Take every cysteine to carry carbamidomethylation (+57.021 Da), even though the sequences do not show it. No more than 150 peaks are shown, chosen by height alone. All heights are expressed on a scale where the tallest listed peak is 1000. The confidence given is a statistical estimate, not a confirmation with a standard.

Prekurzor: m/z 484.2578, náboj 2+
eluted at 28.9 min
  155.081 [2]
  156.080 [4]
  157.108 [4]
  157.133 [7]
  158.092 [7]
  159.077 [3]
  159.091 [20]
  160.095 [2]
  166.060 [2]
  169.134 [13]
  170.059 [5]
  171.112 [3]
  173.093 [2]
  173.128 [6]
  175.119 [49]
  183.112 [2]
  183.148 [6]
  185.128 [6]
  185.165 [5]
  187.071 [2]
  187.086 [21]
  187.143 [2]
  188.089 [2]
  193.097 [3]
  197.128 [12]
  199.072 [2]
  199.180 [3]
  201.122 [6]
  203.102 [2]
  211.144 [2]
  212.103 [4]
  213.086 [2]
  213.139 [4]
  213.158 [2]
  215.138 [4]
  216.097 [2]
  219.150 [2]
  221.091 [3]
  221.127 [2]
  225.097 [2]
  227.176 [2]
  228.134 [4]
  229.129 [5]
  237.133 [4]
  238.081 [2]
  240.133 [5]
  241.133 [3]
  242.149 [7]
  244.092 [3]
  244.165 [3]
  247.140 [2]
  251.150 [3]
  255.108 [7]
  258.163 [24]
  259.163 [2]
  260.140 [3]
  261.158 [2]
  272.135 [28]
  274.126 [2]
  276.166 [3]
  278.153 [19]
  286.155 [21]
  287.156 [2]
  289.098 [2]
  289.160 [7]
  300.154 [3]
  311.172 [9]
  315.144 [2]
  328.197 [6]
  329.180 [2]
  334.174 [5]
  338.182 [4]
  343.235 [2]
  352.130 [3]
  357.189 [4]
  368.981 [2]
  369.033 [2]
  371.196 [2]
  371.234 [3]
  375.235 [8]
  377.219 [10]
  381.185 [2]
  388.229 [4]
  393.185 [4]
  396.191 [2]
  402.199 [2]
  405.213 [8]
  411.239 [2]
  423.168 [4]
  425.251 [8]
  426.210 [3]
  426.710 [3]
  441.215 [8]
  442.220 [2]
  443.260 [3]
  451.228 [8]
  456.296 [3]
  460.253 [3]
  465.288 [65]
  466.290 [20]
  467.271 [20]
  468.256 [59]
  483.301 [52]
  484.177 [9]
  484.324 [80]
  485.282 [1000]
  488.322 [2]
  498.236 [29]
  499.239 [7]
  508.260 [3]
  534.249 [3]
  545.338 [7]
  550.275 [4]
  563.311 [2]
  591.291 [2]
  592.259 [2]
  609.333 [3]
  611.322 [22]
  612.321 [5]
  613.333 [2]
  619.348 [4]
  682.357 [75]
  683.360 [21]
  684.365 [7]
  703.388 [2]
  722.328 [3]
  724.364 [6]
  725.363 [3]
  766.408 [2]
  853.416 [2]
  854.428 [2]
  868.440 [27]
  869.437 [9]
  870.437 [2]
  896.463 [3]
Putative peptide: VWAIGYMK
Confidence: very strong, 99%
Lower-ranked matches: nothing close
Elemental formula: C47H70N10O10S
Bonds covered: 6 of 7
Neutral mass: 966.501 Da
Order not shown by the fragments: M7-K8
Interpreted peaks:
- 278.15: y2
- 441.22: y3
- 498.24: y4
- 611.32: y5
- 682.36: y6
- 868.44: y7
- 286.16: b2
- 357.19: b3
- 260.14: y2-H2O
- 426.21: y7-NH3²⁺
- 242.15: AIG internal
- 334.17: IGY internal
- 352.13: GYM internal
- 405.21: AIGY internal
- 159.09: imm(W)
- 160.10: imm(W) M+1
- 287.16: b2 M+1
- 426.71: y7-NH3²⁺ M+1
- 442.22: y3 M+1
- 499.24: y4 M+1
- 612.32: y5 M+1
- 683.36: y6 M+1
- 684.37: y6 M+2
- 869.44: y7 M+1
- 870.44: y7 M+2

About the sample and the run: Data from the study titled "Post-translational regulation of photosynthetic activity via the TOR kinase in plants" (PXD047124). Organism of origin: Nicotiana benthamiana. Proteolysis was carried out with trypsin. The mass spectrometer used was Q Exactive, with HCD as the fragmentation method.